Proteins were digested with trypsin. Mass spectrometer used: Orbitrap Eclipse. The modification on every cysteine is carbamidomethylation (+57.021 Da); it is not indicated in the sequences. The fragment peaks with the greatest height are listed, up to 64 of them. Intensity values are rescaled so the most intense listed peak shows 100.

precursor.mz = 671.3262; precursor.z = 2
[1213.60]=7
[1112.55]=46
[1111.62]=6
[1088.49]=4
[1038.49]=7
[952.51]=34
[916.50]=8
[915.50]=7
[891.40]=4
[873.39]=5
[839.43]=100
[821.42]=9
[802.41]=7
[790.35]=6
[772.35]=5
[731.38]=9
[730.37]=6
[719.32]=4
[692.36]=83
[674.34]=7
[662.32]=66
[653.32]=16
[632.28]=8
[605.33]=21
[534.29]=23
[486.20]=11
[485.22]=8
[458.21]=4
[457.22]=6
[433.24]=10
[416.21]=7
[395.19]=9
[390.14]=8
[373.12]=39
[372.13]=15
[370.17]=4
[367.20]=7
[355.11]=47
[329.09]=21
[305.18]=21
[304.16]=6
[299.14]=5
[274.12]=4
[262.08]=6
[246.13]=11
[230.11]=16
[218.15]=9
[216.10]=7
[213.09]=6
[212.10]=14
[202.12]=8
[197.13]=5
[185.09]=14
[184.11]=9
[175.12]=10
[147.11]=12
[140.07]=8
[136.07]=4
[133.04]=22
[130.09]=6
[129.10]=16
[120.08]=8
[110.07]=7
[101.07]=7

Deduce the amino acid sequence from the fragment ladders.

Precursor: m/z 671.3262; charge: 2+; neutral mass: 1340.638 Da.

y series | from C-terminus | start H2O + H+ (19.018):
y1 147.11: +128.09 = K
y2 218.15: +71.04 = A
y3 305.18: +87.03 = S
y4 433.24: +128.06 = Q
y5 534.29: +101.05 = T
y6 605.33: +71.04 = A
y7 692.36: +87.03 = S
y8 839.43: +147.07 = F
y9 952.51: +113.08 = L/I
y10 1112.55: +160.04 = C(+57.02)
y11 1213.60: +101.05 = T
Spacing between the final y ion and MH+: 128.05 = Q

Starting from a proton (1.007), the b series reads from the N-terminus:
b2 230.11: +229.10 = tentatively Q + T, order unknown
b3 390.14: +160.03 = C(+57.02)

Peptide match QTCLFSATQSAK; calc. mass 1340.639 Da. The ladders do not distinguish L from I.

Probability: 99%
Peak labels: 147.11 [y1]; 218.15 [y2]; 305.18 [y3]; 433.24 [y4]; 534.29 [y5]; 605.33 [y6]; 692.36 [y7]; 839.43 [y8]; 952.51 [y9]; 1112.55 [y10]; 1213.60 [y11]; 230.11 [b2]; 390.14 [b3]; 129.10 [y1-18]; 130.09 [y1-17]; 416.21 [y4-17]; 674.34 [y7-18]; 821.42 [y8-18]; 212.10 [b2-18]; 213.09 [b2-17]; 372.13 [b3-18]; 373.12 [b3-17]; 485.22 [b4-18]; 486.20 [b4-17]; 632.28 [b5-18]; 719.32 [b6-18]; 790.35 [b7-18]; 891.40 [b8-18]; 101.07 [a1]; 202.12 [a2]; 662.32 [p-18(2+)]; 216.10 [int. QS]; 246.13 [int. CL-28]; 262.08 [int. TC]; 274.12 [int. CL]; 120.08 [immonium F]; 133.04 [immonium C(cam)]